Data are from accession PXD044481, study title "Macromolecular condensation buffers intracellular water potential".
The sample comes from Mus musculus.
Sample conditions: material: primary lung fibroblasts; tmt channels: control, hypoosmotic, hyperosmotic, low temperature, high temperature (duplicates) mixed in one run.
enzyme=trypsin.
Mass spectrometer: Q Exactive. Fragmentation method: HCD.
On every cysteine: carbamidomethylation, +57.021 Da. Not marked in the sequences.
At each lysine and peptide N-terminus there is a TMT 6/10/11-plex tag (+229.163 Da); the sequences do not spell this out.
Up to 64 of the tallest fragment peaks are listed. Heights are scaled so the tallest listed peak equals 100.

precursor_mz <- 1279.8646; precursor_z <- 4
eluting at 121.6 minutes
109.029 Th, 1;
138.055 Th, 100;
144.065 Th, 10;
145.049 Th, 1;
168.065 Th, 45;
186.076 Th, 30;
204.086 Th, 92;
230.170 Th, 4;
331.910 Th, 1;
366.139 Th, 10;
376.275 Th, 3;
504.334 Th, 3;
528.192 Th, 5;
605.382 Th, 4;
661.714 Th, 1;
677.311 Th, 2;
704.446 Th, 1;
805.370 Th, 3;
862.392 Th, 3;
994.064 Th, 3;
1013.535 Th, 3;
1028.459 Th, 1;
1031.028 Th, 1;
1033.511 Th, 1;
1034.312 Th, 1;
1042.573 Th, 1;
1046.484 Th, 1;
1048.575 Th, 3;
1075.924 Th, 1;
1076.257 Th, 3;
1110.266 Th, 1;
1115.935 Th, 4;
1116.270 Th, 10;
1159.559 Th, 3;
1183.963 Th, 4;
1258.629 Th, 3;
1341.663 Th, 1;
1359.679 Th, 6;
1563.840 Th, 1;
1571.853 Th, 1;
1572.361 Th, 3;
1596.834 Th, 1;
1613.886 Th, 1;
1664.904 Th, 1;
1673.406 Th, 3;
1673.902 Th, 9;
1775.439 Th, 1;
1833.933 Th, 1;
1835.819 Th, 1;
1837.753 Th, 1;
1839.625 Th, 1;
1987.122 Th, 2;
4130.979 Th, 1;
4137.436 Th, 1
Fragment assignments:
ion	m/z
y1+	376.275
y3+	504.334
y4+	605.382
y5+	704.446
b4+	677.311
b5+	805.370
b6+	862.392
b8+	1046.484
b9+	1159.559
b10+	1258.629
b11+	1359.679
b15++	1013.535
b8-H2O+	1028.459
b11-H2O+	1341.663
HexNAc fragment oxonium	138.055
HexNAc fragment oxonium	144.065
HexNAc-2H2O oxonium	168.065
HexNAc-H2O oxonium	186.076
HexNAc oxonium	204.086
HexHexNAc oxonium	366.139
Hex2HexNAc oxonium	528.192
Y1+++	1115.935
Y0++	1571.853
Y1++	1673.406
tag ion	230.170
Y1+++ iso1	1116.270
Y0++ iso1	1572.361
Y1++ iso1	1673.902
Interpretation: GTCEQGPSIVTPPKDIWNVTGAK with an N-glycan of about 1972 Da, composition not settled, taking the precursor as the M+2 isotope peak
Estimated confidence: probable
Precursor neutral mass: 5115.429 Da